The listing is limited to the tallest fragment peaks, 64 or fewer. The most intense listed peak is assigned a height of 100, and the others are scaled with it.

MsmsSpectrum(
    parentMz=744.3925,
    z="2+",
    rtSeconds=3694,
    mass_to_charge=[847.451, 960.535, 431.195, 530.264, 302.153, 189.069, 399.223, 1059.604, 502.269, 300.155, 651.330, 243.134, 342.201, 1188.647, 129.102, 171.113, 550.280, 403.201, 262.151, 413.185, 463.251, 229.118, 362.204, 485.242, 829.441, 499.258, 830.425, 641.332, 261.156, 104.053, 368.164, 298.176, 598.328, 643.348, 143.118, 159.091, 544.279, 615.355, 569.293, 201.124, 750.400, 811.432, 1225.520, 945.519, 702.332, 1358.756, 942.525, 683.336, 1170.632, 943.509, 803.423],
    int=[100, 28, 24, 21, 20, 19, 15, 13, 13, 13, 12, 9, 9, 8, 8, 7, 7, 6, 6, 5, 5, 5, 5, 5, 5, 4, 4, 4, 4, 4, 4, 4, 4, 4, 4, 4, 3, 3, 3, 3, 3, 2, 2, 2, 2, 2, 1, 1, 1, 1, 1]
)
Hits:
  M[Oxidation]GLE[Dehydrated]VIPVTSTTNK [0.55]
Fragment ions:
104.053	immonium M
129.102	y1-H2O+
143.118	GL-CO internal
171.113	GL internal
201.124	VT internal
261.156	y2+
298.176	PVT internal
362.204	y3+
463.251	y4+
550.280	y5+
641.332	b6+
651.330	y6+
750.400	y7+
829.441	y8-H2O+
830.425	y8-NH3+
847.451	y8+
942.525	y9-H2O+
943.509	y9-NH3+
960.535	y9+
1059.604	y10+
1170.632	y11+

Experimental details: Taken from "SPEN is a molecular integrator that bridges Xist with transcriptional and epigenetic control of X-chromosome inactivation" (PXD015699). Sample species: Mus musculus. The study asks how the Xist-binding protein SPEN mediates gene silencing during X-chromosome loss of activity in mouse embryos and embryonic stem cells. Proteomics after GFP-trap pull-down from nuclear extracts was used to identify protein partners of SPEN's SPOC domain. The sample: material: nuclear extract; extract: GFP-trap immunoprecipitate. Digested with trypsin. Instrument: Q Exactive HF-X (fragmentation by HCD).